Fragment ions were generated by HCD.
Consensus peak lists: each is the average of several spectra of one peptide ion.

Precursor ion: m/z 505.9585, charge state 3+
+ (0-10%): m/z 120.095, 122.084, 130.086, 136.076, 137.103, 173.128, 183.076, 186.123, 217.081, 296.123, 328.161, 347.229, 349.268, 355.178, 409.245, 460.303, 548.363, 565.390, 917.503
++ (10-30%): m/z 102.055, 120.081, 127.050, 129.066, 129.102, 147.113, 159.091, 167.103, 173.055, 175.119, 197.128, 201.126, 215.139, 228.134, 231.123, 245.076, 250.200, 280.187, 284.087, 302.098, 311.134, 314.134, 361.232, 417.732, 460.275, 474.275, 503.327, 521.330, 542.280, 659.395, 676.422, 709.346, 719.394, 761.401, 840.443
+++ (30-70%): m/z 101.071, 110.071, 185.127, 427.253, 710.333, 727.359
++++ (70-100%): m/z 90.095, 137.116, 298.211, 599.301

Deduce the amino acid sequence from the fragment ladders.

The precursor's neutral mass is 1514.854 Da, given m/z 505.9585 and charge 3+.

Starting from water plus a proton (19.018), the y series reads from the C-terminus:
y1 185.127: +166.109 = R(+10.01)
y2 298.211: +113.084 = L/I
y3 427.253: +129.042 = E
y4 542.280: +115.027 = D
y5 599.301: +57.021 = G
y6 727.359: +128.058 = Q
y7 840.443: +113.084 = L/I
Spacing between the final y ion and MH+: 675.42 = residues left unassigned

b ladder from the N-terminus, baseline proton = 1.007:
b(n) 250.200: +249.193 = residues left unassigned
b(n) 349.268: +99.068 = V
b(n) 548.363: +199.095 = a mass that would fit A + Q
b(n) 676.422: +128.059 = Q

What the steps support is (249.193 Da)V(199.095 Da)QLQGDELR[Label:13C(6)15N(4)]; they leave the rest open. Leu and Ile weigh the same, so both are written L.

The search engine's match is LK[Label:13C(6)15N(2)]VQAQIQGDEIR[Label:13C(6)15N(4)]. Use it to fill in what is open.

The gap of 249.193 is LK[Label:13C(6)15N(2)], calculated 249.193.
The gap of 199.095 is QA, calculated 199.096.
Calculated mass 1514.854 Da; observed 1514.854 Da.

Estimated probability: 99%
Peak assignments:
599.301  y5+
298.211  y2+
185.127  y1+
427.253  y3+
101.071  imm. Q
710.333  y6-NH3+
727.359  y6+
302.098  internal-GDE
102.055  imm. E
840.443  y7+
250.200  b2+
709.346  y6-H2O+
676.422  b6+
284.087  internal-GDE-H2O
542.280  y4+
659.395  b6-NH3+
460.303  b4-NH3+
409.245  y3-H2O+
355.178  y6-H2O++
548.363  b5+
349.268  b3+
328.161  internal-QAQ